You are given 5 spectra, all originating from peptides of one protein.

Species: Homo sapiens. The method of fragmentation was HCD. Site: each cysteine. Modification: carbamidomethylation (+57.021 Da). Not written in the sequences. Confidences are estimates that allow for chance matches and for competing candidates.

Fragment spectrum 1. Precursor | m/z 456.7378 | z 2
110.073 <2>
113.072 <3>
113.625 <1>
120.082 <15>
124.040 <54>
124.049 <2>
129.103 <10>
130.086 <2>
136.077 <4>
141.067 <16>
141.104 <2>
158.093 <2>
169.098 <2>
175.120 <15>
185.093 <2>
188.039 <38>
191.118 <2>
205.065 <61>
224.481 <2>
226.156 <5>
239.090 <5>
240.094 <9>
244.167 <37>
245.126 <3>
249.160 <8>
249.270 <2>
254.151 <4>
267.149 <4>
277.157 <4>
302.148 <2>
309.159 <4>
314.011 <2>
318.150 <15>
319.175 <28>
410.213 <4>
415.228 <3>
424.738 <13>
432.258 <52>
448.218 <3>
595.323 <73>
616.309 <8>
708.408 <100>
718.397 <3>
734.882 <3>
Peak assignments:
- 136.077: Y immonium
- 141.067: b2-CH4SO
- 158.093: y1-NH3
- 175.120: y1
- 205.065: b2
- 245.126: y2-NH3
- 249.160: int. LY-CO
- 254.151: b3-CH4SO
- 277.157: int. LY
- 302.148: y3-NH3
- 318.150: b3
- 319.175: y3
- 424.738: p-CH4SO++
- 432.258: y4
- 595.323: y5
- 708.408: y6
ID: GM[+15.9949]LYLGSR (confident)

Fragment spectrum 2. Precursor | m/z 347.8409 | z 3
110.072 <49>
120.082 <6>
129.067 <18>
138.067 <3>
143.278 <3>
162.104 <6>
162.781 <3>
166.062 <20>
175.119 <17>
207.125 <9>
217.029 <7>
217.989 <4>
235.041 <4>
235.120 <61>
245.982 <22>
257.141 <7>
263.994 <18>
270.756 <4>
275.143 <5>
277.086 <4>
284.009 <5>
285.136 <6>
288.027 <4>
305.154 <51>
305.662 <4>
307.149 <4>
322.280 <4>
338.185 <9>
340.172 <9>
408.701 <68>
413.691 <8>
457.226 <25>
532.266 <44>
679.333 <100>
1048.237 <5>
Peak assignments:
- 110.072: H immonium
- 120.082: F immonium
- 129.067: b2
- 175.119: y1
- 207.125: int. PH-CO
- 235.120: int. PH
- 257.141: int. HF-CO
- 285.136: int. HF
- 305.154: y7+++
- 338.185: y2
- 340.172: y5++
- 408.701: y6++
- 457.226: y7++
- 532.266: y4
- 679.333: y5
ID: GAPHFGHYR (confident)

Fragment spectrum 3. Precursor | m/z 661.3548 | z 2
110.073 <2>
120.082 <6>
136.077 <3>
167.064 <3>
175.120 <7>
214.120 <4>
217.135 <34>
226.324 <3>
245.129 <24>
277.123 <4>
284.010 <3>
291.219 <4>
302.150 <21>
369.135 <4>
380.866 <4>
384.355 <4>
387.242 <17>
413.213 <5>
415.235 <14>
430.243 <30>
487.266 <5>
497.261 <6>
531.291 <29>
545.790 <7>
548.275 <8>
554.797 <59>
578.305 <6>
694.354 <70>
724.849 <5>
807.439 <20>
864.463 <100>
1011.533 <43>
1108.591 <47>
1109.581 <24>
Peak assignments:
- 120.082: F immonium
- 136.077: Y immonium
- 175.120: y1
- 214.120: b3
- 245.129: y2-NH3
- 302.150: int. PFG
- 413.213: y4-NH3
- 415.235: int. PFGL
- 430.243: y4
- 497.261: y9-H2O++
- 531.291: y5
- 545.790: y10-H2O++
- 554.797: y10++
- 578.305: int. PFGLY
- 694.354: y6
- 807.439: y7
- 864.463: y8
- 1011.533: y9
- 1108.591: y10
ID: GGVPFGLYTPASR (confident)

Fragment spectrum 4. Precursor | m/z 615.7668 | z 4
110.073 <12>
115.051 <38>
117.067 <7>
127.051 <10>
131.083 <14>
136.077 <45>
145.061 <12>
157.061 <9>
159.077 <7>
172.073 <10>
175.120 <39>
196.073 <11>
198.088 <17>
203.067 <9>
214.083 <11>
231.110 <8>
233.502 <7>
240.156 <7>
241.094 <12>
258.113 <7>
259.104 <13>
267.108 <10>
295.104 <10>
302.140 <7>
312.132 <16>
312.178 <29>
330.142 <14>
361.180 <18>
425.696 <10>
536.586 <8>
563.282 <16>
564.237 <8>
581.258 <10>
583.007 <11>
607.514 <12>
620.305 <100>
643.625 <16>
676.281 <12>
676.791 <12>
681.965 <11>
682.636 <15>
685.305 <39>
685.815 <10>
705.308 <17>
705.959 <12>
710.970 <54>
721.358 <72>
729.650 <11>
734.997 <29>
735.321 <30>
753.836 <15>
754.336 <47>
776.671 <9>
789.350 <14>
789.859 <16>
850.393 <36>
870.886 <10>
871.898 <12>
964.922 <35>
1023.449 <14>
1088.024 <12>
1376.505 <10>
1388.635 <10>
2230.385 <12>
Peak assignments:
- 110.073: H immonium
- 115.051: b2
- 117.067: int. GS-CO
- 127.051: int. GS-H2O
- 131.083: int. SA-CO
- 136.077: Y immonium
- 145.061: int. GS
- 159.077: int. SA
- 172.073: b3
- 175.120: y1
- 203.067: int. SD
- 231.110: a4
- 241.094: b4-H2O
- 259.104: b4
- 302.140: y6-NH3++
- 312.132: b5-H2O
- 312.178: y2
- 330.142: b5
- 361.180: y7++
- 425.696: y8++
- 563.282: y5
- 620.305: y6
- 643.625: y18+++
- 676.791: y13-NH3++
- 681.965: y19+++
- 685.305: y13++
- 710.970: y20+++
- 721.358: y7
- 753.836: y14++
- 789.350: y15++
- 789.859: y15++ M+1
- 850.393: y8
- 870.886: y16++
- 964.922: y18++
ID: GGGSASDSTYAHGNGYQETGGGHHR (confident)

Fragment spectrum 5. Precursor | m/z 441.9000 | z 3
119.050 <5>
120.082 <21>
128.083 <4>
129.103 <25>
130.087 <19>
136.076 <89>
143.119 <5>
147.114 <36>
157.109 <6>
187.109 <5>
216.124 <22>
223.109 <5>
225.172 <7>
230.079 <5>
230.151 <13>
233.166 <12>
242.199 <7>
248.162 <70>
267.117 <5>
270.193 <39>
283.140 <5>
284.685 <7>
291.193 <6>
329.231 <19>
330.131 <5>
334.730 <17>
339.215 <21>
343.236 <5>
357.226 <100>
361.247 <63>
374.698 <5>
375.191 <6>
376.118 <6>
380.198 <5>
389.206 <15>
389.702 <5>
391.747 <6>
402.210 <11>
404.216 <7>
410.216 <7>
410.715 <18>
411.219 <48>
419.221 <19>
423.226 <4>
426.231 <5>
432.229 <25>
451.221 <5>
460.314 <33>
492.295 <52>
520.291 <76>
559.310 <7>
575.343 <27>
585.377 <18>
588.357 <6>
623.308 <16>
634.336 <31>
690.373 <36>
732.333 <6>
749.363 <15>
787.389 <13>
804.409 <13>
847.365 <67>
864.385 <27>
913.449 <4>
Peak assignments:
- 129.103: y1-H2O
- 130.087: y1-NH3
- 136.076: Y immonium
- 147.114: y1
- 230.079: int. ND
- 230.151: y2-H2O
- 242.199: a2
- 248.162: y2
- 270.193: b2
- 329.231: a3
- 330.131: int. DDV
- 339.215: b3-H2O
- 343.236: y3-H2O
- 357.226: b3
- 361.247: y3
- 460.314: y4
- 492.295: a4
- 520.291: b4
- 575.343: y5
- 634.336: b5
- 690.373: y6
- 732.333: b6-NH3
- 749.363: b6
- 787.389: y7-NH3
- 804.409: y7
- 847.365: b7-NH3
- 864.385: b7
ID: RLSYNDDVLTK (probable)

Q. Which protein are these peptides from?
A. E3 ubiquitin-protein ligase ZNRF1 (ZNRF1, Q8ND25).

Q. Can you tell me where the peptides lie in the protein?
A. GAPHFGHYR (30-38), GGVPFGLYTPASR (65-77), GGGSASDSTYAHGNGYQETGGGHHR (88-112), GMLYLGSR (114-121), RLSYNDDVLTK (169-179).

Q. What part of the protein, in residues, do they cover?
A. 66 of the 227 residues, or 29%.